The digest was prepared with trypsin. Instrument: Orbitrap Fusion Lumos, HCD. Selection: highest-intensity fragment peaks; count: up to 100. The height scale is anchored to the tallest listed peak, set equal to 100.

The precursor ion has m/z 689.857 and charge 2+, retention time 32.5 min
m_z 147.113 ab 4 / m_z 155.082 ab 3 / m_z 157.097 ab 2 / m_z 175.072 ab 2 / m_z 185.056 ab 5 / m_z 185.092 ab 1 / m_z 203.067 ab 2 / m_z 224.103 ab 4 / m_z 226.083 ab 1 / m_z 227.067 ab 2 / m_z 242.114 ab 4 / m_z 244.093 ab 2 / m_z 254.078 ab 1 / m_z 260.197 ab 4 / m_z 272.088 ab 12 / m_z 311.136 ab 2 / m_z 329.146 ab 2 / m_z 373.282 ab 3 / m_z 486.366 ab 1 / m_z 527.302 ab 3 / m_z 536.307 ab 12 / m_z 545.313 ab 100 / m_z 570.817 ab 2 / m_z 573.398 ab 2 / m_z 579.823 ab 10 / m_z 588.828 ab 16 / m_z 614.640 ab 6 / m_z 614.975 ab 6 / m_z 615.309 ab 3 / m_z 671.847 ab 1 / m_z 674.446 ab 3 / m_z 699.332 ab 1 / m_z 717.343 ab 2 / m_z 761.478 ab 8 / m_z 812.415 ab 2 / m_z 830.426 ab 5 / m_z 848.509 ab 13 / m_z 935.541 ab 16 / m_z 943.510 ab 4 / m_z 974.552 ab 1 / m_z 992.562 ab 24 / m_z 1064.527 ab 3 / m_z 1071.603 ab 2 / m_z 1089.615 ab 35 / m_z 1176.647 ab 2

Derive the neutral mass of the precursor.
Computed: 1377.699 Da. Method: (m/z − 1.00728) × 2.

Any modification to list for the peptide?
No modifications to list.

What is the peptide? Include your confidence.
#1 DSSPGSSSTSLLIK, probability 0.99

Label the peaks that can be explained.
y1+ = 147.113 | y2+ = 260.197 | y3+ = 373.282 | y4+ = 486.366 | y5+ = 573.398 | y6+ = 674.446 | y7+ = 761.478 | y8+ = 848.509 | y9+ = 935.541 | y10+ = 992.562 | y11+ = 1089.615 | y11++ = 545.313 | y12+ = 1176.647 | y12++ = 588.828 | b2+ = 203.067 | y10-H2O+ = 974.552 | y11-H2O+ = 1071.603 | y11-H2O++ = 536.307 | y12-H2O++ = 579.823 | b2-H2O+ = 185.056 | b3-H2O+ = 272.088 | a2+ = 175.072 | internal PG = 155.082 | internal SP-CO = 157.097 | internal SP = 185.092 | internal SPG-H2O = 224.103 | internal SPG = 242.114 | internal SSPG = 329.146